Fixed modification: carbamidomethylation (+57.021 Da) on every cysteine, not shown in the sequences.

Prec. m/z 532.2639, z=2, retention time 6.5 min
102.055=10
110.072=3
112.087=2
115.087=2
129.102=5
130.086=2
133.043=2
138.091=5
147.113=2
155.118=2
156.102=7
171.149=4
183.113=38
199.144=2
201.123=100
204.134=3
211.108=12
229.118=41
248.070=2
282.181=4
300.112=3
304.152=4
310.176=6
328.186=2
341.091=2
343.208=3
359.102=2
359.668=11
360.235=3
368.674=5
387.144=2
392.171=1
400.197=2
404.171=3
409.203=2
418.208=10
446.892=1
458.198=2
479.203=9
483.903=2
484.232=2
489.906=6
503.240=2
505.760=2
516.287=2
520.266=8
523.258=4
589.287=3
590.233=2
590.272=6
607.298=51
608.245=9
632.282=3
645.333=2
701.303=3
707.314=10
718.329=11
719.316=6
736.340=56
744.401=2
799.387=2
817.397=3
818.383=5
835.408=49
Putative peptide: EVVESCRGK
Confidence in the match: 0.99
Modifications: only the fixed ones
Precursor mass error: +0.4 ppm
Bond coverage: 7 of 8
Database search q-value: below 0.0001
Protein's organism: Mus musculus
Precursor neutral mass: 1062.513 Da
Stretches of unproven order: E1-V2
Fragment assignments: 102.055 -> a1; 112.087 -> imm. R-NH3; 129.102 -> y1-H2O; 130.086 -> y1-NH3; 133.043 -> imm. C(cam); 147.113 -> y1; 171.149 -> VV-CO internal; 199.144 -> VV internal; 201.123 -> a2; 204.134 -> y2; 211.108 -> b2-H2O; 229.118 -> b2; 248.070 -> SC internal; 304.152 -> y5²⁺; 310.176 -> b3-H2O; 328.186 -> b3; 343.208 -> y3-NH3; 359.668 -> y6-H2O²⁺; 360.235 -> y3; 368.674 -> y6²⁺; 404.171 -> SCR internal; 409.203 -> y7-H2O²⁺; 418.208 -> y7²⁺; 503.240 -> y4-NH3; 520.266 -> y4; 523.258 -> precursor-H2O²⁺; 589.287 -> y5-H2O; 590.272 -> y5-NH3; 607.298 -> y5; 718.329 -> y6-H2O; 719.316 -> y6-NH3; 736.340 -> y6; 817.397 -> y7-H2O; 818.383 -> y7-NH3; 835.408 -> y7

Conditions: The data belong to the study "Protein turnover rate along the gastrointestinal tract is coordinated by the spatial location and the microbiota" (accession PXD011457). The sample was prepared from Mus musculus. Epithelial cells were lysed in boiling SDS buffer, digested with LysC by FASP and fractionated by SAX into pH fractions. Mucus samples were prepared by FASP with guanidinium chloride. Analysis was by nanoLC-MS/MS on a Q Exactive. Sample conditions: fraction: SAX fraction pH 11. The fragments were produced by HCD.